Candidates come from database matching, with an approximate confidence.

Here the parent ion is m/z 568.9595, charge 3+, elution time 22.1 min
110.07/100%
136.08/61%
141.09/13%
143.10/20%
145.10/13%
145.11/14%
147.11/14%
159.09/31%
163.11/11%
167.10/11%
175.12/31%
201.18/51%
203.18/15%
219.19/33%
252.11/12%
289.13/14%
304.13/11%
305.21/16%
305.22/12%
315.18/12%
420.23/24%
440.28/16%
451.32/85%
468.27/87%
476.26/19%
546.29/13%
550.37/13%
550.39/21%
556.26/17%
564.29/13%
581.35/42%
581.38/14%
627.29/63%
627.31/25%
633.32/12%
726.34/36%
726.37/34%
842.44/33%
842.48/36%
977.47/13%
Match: [+304.2054]-YIFGGHVASYMR
ID confidence: 0.99
PTMs: an iTRAQ 8-plex tag on the N-terminus | Formula: C72[13C]7H117N20[15N]O19S | Monoisotopic mass: 1703.8761 Da | Protein: Large ribosomal subunit protein uL18 C-terminal eukaryotes domain-containing protein (Ahy_B02g057460, A0A445ACF8) | Residues: 197-208 | Taxon: Arachis hypogaea | Residues whose order the peaks leave open: S9-M11
Ions assigned:
110.07/100% imm. H
136.08/61% imm. Y
141.09/13% unknown
143.10/20% unknown
145.10/13% unknown
145.11/14% unknown
147.11/14% unknown
159.09/31% unknown
163.11/11% unknown
167.10/11% unknown
175.12/31% y1
201.18/51% unknown
203.18/15% unknown
219.19/33% unknown
252.11/12% int. GGH
289.13/14% y2-NH3
304.13/11% unknown
305.21/16% unknown
305.22/12% unknown
315.18/12% unknown
420.23/24% unknown
440.28/16% a1
451.32/85% unknown
468.27/87% b1
476.26/19% unknown
546.29/13% unknown
550.37/13% unknown
550.39/21% unknown
556.26/17% y4
564.29/13% unknown
581.35/42% b2
581.38/14% unknown
627.29/63% y5
627.31/25% unknown
633.32/12% unknown
726.34/36% unknown
726.37/34% y6
842.44/33% unknown
842.48/36% b5
977.47/13% y9

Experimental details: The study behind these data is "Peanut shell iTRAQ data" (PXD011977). Taxon: Arachis hypogaea. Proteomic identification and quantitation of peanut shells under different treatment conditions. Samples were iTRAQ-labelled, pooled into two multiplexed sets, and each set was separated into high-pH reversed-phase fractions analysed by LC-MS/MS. The sample: run type: fraction series; material: shell; extract: high-pH reversed-phase peptide fraction; itraq channels: mixed treatment conditions. Digestion was done with trypsin. Instrument = TripleTOF 5600.